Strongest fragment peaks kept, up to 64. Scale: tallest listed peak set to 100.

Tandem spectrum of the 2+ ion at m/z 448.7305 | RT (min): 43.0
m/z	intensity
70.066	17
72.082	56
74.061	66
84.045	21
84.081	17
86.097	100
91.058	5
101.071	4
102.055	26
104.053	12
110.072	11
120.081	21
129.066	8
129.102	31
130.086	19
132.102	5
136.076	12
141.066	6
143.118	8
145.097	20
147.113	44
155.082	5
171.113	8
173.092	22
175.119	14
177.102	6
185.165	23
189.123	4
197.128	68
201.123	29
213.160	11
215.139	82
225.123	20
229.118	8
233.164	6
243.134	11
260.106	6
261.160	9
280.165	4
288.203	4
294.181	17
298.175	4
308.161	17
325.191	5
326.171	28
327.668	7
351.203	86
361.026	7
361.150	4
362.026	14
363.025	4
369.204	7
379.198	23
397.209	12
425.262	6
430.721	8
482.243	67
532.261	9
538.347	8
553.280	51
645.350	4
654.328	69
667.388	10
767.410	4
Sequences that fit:
- ELTAMGFK (99%)
Modified residues: none
Molecular formula: C40H65N9O12S
Precursor error: -1.0 ppm
Share of listed intensity explained: 66%
Cleavages seen: 7 of 7
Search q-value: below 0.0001
Protein match: Carbamoyl phosphate synthase large chain (carB, A1B380)
Protein positions: 1004-1011
Residues the ladder does not order: none
Peak annotations:
70.066	17	?
72.082	56	?
74.061	66	immonium T
84.045	21	immonium E-H2O
84.081	17	immonium K-NH3
86.097	100	immonium L/I
91.058	5	?
101.071	4	?
102.055	26	a1
104.053	12	immonium M
110.072	11	?
120.081	21	immonium F
129.066	8	?
129.102	31	y1-H2O
130.086	19	y1-NH3
132.102	5	?
136.076	12	?
141.066	6	?
143.118	8	?
145.097	20	TA-CO internal
147.113	44	y1
155.082	5	TA-H2O internal
171.113	8	?
173.092	22	TA internal
175.119	14	?
177.102	6	?
185.165	23	?
189.123	4	?
197.128	68	?
201.123	29	?
213.160	11	?
215.139	82	a2
225.123	20	b2-H2O
229.118	8	?
233.164	6	?
243.134	11	b2
260.106	6	AMG internal
261.160	9	?
280.165	4	?
288.203	4	?
294.181	17	y2
298.175	4	?
308.161	17	?
325.191	5	?
326.171	28	b3-H2O
327.668	7	y6 2+
351.203	86	y3
361.026	7	?
361.150	4	?
362.026	14	?
363.025	4	?
369.204	7	?
379.198	23	?
397.209	12	b4-H2O
425.262	6	?
430.721	8	?
482.243	67	y4
532.261	9	?
538.347	8	?
553.280	51	y5
645.350	4	?
654.328	69	y6
667.388	10	?
767.410	4	y7

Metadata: Taxon: Paracoccus denitrificans SD1. Conditions of this sample: material: cells. The sample was digested using trypsin. The instrument in this experiment was Orbitrap Exploris 480; ions were fragmented by HCD.